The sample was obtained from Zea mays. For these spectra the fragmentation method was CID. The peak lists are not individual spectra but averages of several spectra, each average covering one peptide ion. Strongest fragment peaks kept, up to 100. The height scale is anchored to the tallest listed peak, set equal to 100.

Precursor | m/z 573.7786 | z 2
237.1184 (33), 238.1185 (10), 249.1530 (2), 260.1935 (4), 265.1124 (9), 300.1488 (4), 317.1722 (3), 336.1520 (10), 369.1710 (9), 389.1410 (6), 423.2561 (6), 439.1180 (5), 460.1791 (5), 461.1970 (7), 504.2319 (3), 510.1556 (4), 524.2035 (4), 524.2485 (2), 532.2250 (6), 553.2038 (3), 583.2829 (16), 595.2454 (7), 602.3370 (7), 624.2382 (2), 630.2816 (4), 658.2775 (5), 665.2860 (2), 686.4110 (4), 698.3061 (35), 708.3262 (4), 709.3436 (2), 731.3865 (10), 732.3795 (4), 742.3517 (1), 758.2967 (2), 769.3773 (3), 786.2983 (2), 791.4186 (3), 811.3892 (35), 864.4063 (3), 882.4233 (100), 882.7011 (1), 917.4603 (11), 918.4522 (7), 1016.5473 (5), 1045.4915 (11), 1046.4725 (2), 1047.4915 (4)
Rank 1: TYAIDC(+57.02)YLK, 0.99
PTMs: carbamidomethylation on C6
Chemical formula: C52H79N11O16S
Bonds covered: 7 of 8
Order not fixed by the main ion series: L8-K9
Peaks accounted for: 882.4233: y7, 698.3061: y5, 811.3892: y6, 237.1184: a2, 583.2829: y4, 1045.4915: y8, 336.1520: b3, 238.1185: a2 M+1, 265.1124: b2, 389.1410: IDC(+57.02) internal, 423.2561: y3, 439.1180: DC(+57.02)Y internal, 460.1791: AIDC(+57.02) internal, 260.1935: y2, 300.1488: AID internal, 864.4063: y7-H2O